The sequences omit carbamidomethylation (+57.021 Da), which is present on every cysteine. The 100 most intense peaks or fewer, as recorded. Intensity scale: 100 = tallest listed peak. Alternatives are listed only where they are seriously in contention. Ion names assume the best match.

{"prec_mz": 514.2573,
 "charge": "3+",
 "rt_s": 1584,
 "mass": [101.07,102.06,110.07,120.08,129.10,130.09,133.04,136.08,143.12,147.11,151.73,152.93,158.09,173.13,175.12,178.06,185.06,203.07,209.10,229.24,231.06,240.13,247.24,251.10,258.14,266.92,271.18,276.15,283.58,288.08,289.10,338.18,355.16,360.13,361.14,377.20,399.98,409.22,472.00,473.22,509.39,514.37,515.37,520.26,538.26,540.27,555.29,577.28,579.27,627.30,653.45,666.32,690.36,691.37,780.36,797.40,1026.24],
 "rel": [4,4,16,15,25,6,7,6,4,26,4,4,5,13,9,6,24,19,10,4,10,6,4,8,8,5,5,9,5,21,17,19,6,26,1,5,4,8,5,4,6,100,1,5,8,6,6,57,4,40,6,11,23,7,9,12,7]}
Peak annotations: 147.11 y1, 577.28 y5, 690.36 y6, 338.18 b3, 409.22 b4, 538.26 b5, 666.32 b6, 780.36 b7, 129.10 y1-H2O, 130.09 y1-NH3, 271.18 y3-H2O, 173.13 a2, 360.13 internal CQA, 473.22 internal AICQ, 101.07 immonium Q, 102.06 immonium E, 110.07 immonium H, 133.04 immonium C(cam), 361.14 internal CQA 13C
Proposed sequence: TVHAEQNAICQAAK - confident, 99%
Modifications: only the fixed ones; Formula: C63H105N21O22S; Monoisotopic mass: 1539.7464 Da; Matched intensity: 39%; Bond coverage: 8 of 13; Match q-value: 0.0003; Precursor neutral mass: 1539.750 Da; Order taken from the database: T1-H3, C10-A13
Probably co-isolated: DDGISYTEK, 2+, precursor 514.23. Ions: 231.06 b2, 276.15 y2, 288.08 b3, 377.20 y3, 540.27 y4, 627.30 y5, 797.40 y7

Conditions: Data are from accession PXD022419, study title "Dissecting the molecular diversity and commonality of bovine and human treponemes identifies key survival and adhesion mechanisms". The sample was digested using trypsin. Instrument for these spectra: Q Exactive.